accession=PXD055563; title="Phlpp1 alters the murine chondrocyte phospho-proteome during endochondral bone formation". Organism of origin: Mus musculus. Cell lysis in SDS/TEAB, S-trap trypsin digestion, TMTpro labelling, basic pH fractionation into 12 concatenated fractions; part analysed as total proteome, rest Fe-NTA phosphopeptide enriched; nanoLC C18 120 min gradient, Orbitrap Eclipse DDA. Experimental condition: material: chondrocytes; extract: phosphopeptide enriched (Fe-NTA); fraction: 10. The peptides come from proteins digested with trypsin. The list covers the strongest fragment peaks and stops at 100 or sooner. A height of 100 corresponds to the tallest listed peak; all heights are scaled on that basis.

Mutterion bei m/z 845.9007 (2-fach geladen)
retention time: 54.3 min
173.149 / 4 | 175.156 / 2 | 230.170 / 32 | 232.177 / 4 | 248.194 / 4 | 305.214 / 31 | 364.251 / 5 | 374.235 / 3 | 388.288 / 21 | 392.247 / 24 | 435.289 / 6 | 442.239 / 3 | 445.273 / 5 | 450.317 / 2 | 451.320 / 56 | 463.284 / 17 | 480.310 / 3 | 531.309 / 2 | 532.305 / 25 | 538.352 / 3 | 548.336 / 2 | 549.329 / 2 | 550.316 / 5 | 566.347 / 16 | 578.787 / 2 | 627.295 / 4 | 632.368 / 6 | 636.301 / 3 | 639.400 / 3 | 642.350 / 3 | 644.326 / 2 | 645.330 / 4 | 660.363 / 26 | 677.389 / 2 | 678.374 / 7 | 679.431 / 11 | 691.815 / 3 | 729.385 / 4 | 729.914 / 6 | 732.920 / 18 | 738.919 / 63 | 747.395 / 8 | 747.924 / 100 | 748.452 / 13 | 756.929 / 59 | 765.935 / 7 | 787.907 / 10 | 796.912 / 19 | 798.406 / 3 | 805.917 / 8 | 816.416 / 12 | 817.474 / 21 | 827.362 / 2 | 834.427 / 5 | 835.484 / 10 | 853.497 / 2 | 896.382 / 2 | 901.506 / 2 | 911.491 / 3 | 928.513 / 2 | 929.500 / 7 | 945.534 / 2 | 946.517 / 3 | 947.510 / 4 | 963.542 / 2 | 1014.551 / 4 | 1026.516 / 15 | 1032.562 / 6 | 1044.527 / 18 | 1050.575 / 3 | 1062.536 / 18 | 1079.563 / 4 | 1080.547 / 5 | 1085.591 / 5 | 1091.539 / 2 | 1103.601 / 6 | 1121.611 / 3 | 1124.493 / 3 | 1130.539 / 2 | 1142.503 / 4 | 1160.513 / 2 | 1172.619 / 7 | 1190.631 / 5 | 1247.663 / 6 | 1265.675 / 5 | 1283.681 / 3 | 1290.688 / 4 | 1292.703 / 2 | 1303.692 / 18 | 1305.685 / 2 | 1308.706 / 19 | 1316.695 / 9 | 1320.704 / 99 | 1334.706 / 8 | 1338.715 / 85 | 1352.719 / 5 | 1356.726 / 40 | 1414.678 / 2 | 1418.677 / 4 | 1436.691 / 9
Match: [TMTpro]-SAS[Phospho]QSS[Phospho]LDK[TMTpro] [0.75]; or [TMTpro]-SASQS[Phospho]S[Phospho]LDK[TMTpro] [0.25]
Protein match: C-Jun-amino-terminal kinase-interacting protein 4 (Spag9, Q58A65); Residues: 728-736; Measured neutral mass: 1689.787 Da
Interpreted peaks (first sequence): whole tag at 305.21, a1 at 364.25, b1 at 392.25, a2 at 435.29, b2-H2O at 445.27, y1 at 451.32, b2 at 463.28, b3-H3PO4 at 532.31, y2-H2O at 548.34, y2 at 566.35, b4-H3PO4 at 660.36, y3 at 679.43, b5-H3PO4 at 747.40, y4-H3PO4 at 748.45, prec-H3PO4²⁺ at 796.91, b5-H2O at 827.36, y5-H3PO4 at 835.48, y6-H3PO4 at 963.54, y7-H3PO4 at 1130.54, b8-H3PO4 at 1142.50